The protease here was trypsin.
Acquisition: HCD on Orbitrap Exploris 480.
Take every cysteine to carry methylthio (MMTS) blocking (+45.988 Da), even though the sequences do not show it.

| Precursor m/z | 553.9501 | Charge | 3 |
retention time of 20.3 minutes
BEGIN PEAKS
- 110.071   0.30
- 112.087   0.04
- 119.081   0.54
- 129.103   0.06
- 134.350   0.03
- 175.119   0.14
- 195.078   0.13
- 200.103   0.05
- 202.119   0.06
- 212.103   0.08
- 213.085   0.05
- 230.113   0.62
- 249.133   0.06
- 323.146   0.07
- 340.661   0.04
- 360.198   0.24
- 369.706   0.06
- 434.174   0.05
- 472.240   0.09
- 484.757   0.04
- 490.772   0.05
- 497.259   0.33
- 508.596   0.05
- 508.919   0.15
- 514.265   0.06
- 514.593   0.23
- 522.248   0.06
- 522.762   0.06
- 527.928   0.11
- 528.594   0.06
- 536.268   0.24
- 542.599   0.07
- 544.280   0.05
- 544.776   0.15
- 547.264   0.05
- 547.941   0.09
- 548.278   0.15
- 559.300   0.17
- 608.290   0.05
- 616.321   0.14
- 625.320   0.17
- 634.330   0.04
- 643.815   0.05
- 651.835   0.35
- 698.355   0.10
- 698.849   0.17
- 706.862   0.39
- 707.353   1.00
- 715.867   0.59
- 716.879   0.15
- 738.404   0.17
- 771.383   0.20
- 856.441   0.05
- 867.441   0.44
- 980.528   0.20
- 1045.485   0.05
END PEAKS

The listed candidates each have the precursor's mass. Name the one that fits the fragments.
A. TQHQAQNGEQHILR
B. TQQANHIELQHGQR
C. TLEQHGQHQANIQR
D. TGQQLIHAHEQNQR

B, that is, TQQANHIELQHGQR. Matched ions (b and y): 3 for A, 16 for B, 2 for C and 1 for D.

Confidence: confident, 99%
Peak identities: y1 (175.119); y3 (360.198); y4 (497.259); y4 2+ (249.133); y5 (625.320); y6 (738.404); y6 2+ (369.706); y7 (867.441); y8 (980.528); y8 2+ (490.772); y9 2+ (559.300); y10 2+ (616.321); y11 2+ (651.835); y12 2+ (715.867); b2 (230.113); b6 2+ (340.661); y5-NH3 (608.290); y12-H2O 2+ (706.862); y12-NH3 2+ (707.353); y13-NH3 2+ (771.383); b2-H2O (212.103); b2-NH3 (213.085); a2 (202.119); precursor-H2O 3+ (547.941); precursor-NH3 3+ (548.278); int QA (200.103); int ANH (323.146); imm H (110.071); imm R-NH3 (112.087)